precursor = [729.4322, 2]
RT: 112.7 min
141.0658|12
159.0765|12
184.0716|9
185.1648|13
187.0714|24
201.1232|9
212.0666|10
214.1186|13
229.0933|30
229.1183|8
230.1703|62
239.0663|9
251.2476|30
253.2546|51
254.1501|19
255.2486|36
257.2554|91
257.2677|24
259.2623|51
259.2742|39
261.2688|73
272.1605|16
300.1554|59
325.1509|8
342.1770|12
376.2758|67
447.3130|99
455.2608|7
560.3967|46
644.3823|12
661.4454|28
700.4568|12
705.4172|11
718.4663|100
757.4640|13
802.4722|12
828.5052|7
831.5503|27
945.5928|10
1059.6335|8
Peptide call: ADLVNNLGTIAK[TMT6plex] 0.99
Formula: C61[13C]4H113N16[15N]O20
Calculated monoisotopic mass: 1456.8452 Da
Mass error: +3.2 ppm
Cleavages seen: 10 of 11
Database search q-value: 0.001
Observed mass: 1456.850 Da
Peak identities: 159.0765 -> a2, 187.0714 -> b2, 201.1232 -> internal-DL-CO, 214.1186 -> internal-VN, 229.0933 -> internal-NN, 229.1183 -> internal-DL, 230.1703 -> cleaved tag, 272.1605 -> a3, 300.1554 -> b3, 342.1770 -> internal-NNL, 376.2758 -> y1, 447.3130 -> y2, 560.3967 -> y3, 661.4454 -> y4, 700.4568 -> y5-H2O, 718.4663 -> y5, 831.5503 -> y6, 945.5928 -> y7, 1059.6335 -> y8

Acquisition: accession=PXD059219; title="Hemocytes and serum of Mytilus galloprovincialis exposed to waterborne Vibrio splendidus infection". Sample origin: Mytilus galloprovincialis. Hemolymph pools centrifuged into hemocytes and serum; urea/thiourea/CHAPS lysis, acetone precipitation, TCEP/IAA, trypsin digestion; TMT-10plex labelling (5 control, 5 infected), high-pH reversed-phase fractionation into 8 fractions; nanoLC-MS/MS on LTQ-Orbitrap Elite. Recorded for this sample: run type: fraction series; material: hemocytes; tmt mix: 5 control and 5 Vibrio splendidus infected pools; fraction: high pH fraction 4. Proteins were subjected to digestion with trypsin. Source instrument: LTQ Orbitrap Elite.